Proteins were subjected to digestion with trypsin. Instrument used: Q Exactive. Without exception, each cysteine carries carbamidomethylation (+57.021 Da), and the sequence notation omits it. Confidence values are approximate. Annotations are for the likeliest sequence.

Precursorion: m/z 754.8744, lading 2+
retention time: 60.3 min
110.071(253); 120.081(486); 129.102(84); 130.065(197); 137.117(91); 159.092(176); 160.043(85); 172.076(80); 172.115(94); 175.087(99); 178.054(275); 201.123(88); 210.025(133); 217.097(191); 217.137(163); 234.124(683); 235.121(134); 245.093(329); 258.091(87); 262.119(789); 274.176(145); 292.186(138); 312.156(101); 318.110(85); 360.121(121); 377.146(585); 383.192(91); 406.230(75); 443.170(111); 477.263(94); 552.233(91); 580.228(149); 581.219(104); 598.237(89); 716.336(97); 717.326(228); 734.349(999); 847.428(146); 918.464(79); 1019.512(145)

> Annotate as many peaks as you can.
110.071 = H immonium; 120.081 = F immonium; 137.117 = y1-H2O; 234.124 = a2; 245.093 = b2-NH3; 258.091 = int PC; 262.119 = b2; 274.176 = y2-H2O; 292.186 = y2; 360.121 = b3-NH3; 377.146 = b3; 406.230 = y3; 443.170 = int PCAN; 477.263 = y4; 580.228 = int PCANH; 717.326 = y6-NH3; 734.349 = y6; 847.428 = y7; 918.464 = y8; 1019.512 = y9

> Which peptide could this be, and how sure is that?
NFDLTAIPCANHK[+8.0142]
Conf.: 0.99

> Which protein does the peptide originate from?
Acetyl-CoA carboxylase 1 (ACACA, Q13085), residues 1388 to 1400.

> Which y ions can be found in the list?
y2, y3, y4, y6, y7, y8 and y9.

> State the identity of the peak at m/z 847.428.
m/z 847.428 is labelled y7, which refers to the last 7 residues (IPCANHK), charge 1+.